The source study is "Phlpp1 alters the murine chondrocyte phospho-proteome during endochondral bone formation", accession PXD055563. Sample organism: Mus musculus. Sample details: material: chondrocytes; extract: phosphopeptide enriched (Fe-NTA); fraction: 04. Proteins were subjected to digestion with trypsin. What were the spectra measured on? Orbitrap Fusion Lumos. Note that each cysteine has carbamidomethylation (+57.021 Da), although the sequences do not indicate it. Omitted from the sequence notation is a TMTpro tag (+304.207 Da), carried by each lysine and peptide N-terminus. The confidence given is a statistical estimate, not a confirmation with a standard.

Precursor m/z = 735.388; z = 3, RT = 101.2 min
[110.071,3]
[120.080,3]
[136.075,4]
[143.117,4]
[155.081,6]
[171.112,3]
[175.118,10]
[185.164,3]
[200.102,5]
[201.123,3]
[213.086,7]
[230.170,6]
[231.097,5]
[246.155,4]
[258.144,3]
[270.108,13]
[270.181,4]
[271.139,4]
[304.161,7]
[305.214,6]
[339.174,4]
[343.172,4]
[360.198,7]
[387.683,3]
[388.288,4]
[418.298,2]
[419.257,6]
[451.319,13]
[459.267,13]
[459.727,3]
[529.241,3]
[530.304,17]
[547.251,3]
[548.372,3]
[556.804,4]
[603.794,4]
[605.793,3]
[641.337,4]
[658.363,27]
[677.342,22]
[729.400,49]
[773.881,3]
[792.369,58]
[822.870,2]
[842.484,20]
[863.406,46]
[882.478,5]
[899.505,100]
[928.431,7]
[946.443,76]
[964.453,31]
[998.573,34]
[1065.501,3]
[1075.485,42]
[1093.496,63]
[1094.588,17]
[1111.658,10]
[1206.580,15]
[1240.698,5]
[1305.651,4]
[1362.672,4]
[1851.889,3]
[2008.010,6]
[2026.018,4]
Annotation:
175.118	y1 +R
246.155	y2 +A
360.198	y3 +N
459.267	y4 +V
530.304	y5 +A
658.363	y6 +Q
729.400	y7 +A
842.484	y8 +L
899.505	y9 +G
998.573	y10 +V
1111.658	y11 +L
1240.698	y12 +E
419.257	b1 +N
677.342	b3 +EE
792.369	b4 +D
863.406	b5 +A
964.453	b6 +T
1093.496	b7 +E
1206.580	b8 +L
1305.651	b9 +V
1362.672	b10 +G
343.172	y3-NH3
641.337	y6-NH3
882.478	y9-NH3
946.443	b6-H2O
1075.485	b7-H2O
1065.501	a7
143.117	int GL-CO
171.112	int GL
200.102	int AQ
213.086	int TE-H2O
231.097	int TE
270.181	int LVG
271.139	int AQA
305.214	intact tag
Top hit: NEEDATELVGLAQAVNAR
Probability correct: 0.99
Modifications: only the fixed ones; Elemental formula: C86[13C]7H155N25[15N]2O34; Monoisotopic mass: 2203.1405 Da; Share of listed intensity explained: 83%; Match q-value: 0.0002; Source protein: Ubiquitin-like modifier-activating enzyme 1 (Uba1, Q02053); Position in protein: 351-368; Neutral mass: 2203.142 Da